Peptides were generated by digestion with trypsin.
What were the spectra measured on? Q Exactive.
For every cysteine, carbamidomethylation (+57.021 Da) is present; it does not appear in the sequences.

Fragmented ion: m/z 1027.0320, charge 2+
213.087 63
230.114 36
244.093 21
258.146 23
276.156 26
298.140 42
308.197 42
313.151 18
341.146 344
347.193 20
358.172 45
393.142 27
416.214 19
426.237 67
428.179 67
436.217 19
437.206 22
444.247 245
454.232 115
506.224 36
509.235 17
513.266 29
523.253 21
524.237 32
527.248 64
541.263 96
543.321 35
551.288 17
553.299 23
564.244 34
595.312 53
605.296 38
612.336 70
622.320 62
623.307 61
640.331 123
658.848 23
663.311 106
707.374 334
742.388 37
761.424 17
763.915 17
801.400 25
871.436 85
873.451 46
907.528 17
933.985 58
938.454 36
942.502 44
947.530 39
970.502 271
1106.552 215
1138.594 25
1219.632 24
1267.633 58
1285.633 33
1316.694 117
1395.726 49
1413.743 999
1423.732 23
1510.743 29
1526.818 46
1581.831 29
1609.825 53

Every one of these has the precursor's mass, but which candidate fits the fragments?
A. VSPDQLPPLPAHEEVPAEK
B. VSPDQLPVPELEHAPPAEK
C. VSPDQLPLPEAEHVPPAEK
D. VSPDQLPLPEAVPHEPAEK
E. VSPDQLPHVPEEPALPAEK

A, VSPDQLPPLPAHEEVPAEK. Matches among the b and y ions: 17 for A, 14 for B, 15 for C, 15 for D and 13 for E.

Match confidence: near certain, 99%
Interpreted peaks: [(276.156, "y2 +EK"), (347.193, "y3 +A"), (444.247, "y4 +P"), (801.400, "y7 +EEV"), (938.454, "y8 +H"), (1106.552, "y10 +PA"), (1219.632, "y11 +L"), (1316.694, "y12 +P"), (658.848, "y12(2+)"), (1413.743, "y13 +P"), (707.374, "y13(2+)"), (1526.818, "y14 +L"), (763.915, "y14(2+)"), (933.985, "y17(2+) +PDQ"), (527.248, "b5"), (640.331, "b6 +L"), (1609.825, "b15"), (258.146, "y2-H2O"), (426.237, "y4-H2O"), (1395.726, "y13-H2O"), (509.235, "b5-H2O"), (622.320, "b6-H2O"), (623.307, "b6-NH3"), (612.336, "a6"), (1581.831, "a15"), (213.087, "int PD"), (244.093, "int DQ"), (298.140, "int PAE"), (308.197, "int LPP"), (341.146, "int PDQ"), (428.179, "int SPDQ"), (454.232, "int PDQL"), (564.244, "int PAHEE"), (663.311, "int PAHEEV")]